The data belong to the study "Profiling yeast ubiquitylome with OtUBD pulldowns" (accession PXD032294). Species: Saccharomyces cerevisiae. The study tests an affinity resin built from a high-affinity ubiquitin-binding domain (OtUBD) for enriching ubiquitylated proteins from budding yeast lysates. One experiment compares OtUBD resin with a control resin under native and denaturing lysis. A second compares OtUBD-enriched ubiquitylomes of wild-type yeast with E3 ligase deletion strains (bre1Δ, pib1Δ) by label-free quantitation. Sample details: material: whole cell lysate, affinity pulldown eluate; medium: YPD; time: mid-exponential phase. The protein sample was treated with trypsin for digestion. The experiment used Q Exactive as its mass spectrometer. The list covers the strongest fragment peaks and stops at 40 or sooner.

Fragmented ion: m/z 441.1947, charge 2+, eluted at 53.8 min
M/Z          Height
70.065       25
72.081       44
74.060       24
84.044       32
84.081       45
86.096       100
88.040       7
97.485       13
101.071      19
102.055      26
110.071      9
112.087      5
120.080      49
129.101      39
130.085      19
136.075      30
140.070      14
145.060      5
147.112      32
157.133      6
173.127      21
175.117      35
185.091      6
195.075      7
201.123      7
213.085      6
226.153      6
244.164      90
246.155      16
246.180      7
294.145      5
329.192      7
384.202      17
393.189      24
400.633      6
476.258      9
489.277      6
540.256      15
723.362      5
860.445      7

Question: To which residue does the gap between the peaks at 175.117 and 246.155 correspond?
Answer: The observed gap, 71.038, agrees with the residue mass of alanine (A), 71.037.

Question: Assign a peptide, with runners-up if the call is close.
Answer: [Gln->pyro-Glu]-QTEFM[Oxidation]AR, probability 0.99

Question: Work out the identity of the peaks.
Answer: 74.060 T immonium | 84.044 a1 | 101.071 Q immonium | 102.055 E immonium | 112.087 R-NH3 immonium | 120.080 F immonium | 175.117 y1 | 185.091 a2 | 195.075 b2-H2O | 213.085 b2 | 246.155 y2 | 329.192 y3-CH4SO | 393.189 y3 | 476.258 y4-CH4SO | 540.256 y4

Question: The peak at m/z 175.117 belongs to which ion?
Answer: The peak at m/z 175.117 comes from y1, that is, the last residue (R), charge 1+.

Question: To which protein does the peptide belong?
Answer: Endoplasmic reticulum transmembrane helix translocase (SPF1, P39986), residues 860 to 866.